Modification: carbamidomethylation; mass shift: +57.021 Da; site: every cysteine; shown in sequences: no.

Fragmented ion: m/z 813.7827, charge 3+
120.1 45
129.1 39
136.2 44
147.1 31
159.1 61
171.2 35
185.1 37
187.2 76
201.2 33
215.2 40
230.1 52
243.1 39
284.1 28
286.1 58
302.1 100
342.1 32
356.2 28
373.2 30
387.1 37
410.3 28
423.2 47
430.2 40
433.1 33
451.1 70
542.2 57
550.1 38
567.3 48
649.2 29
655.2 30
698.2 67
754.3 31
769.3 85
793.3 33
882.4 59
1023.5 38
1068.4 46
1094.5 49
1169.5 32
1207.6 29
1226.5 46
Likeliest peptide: [Acetyl]-M[Oxidation]NFVVLGNAVELATEIIHGLLK (highly likely)
Modified residues: acetylation on the N-terminus and oxidation on M1; Calculated mass: 2438.3243 Da; Error: +0.8 ppm; Explained intensity: 43%; Source protein: Uncharacterized protein (SPN3US_0242, G5DEY5); Residues: 33-54; Protein's organism: Salmonella phage; Observed mass: 2438.326 Da; Residues whose order the peaks leave open: M1-N2, L6-G7, A9-E11, T14-I17
Assigned peaks:
120.1 45 F immonium
129.1 39 unknown
136.2 44 unknown
147.1 31 y1
159.1 61 unknown
171.2 35 unknown
185.1 37 unknown
187.2 76 y3^2
201.2 33 unknown
215.2 40 unknown
230.1 52 unknown
243.1 39 unknown
284.1 28 y5^2
286.1 58 unknown
302.1 100 unknown
342.1 32 unknown
356.2 28 y3-NH3
373.2 30 y3
387.1 37 unknown
410.3 28 b7^2
423.2 47 a3
430.2 40 y4
433.1 33 b3-H2O
451.1 70 b3
542.2 57 unknown
550.1 38 b4
567.3 48 y5
649.2 29 b5
655.2 30 unknown
698.2 67 unknown
754.3 31 y14^2
769.3 85 unknown
793.3 33 unknown
882.4 59 unknown
1023.5 38 y9
1068.4 46 y20^2
1094.5 49 y10
1169.5 32 unknown
1207.6 29 y11
1226.5 46 unknown

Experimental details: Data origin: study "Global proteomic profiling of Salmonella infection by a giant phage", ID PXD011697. The sample comes from Salmonella phage SPN3US. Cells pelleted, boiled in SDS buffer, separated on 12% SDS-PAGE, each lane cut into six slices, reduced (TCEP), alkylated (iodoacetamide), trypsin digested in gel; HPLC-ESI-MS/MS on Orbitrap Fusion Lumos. Sample conditions: material: cells; medium: M9CA medium with glucose. Proteins were proteolysed with trypsin. The measurements were made on Orbitrap Fusion Lumos. Fragment masses are of low resolution, good to about 0.5 m/z.